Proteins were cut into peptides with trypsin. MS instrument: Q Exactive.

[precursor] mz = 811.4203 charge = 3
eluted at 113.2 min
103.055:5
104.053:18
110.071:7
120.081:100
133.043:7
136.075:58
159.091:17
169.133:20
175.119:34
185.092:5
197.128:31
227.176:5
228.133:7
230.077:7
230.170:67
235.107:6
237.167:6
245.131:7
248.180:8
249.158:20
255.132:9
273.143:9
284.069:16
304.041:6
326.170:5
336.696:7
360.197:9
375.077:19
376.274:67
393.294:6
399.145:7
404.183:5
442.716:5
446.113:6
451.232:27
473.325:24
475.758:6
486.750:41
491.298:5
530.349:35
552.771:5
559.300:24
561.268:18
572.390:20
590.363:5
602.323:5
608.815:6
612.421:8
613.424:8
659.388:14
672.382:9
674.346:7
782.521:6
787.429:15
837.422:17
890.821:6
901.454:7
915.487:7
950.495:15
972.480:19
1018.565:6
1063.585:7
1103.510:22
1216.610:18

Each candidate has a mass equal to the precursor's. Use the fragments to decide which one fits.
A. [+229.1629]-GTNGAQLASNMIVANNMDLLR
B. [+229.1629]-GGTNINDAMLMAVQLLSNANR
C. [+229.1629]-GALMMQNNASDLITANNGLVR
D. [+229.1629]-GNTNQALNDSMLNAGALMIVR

B: [+229.1629]-GGTNINDAMLMAVQLLSNANR.

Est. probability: 0.99
Explained peaks: 104.053 Imm-M, 175.119 y1, 230.170 whole tag, 360.197 y3, 559.300 b4, 561.268 y5, 608.815 y11^2, 672.382 b5, 674.346 y6, 787.429 y7, 901.454 b7, 915.487 y8, 972.480 b8, 1103.510 b9, 1216.610 b10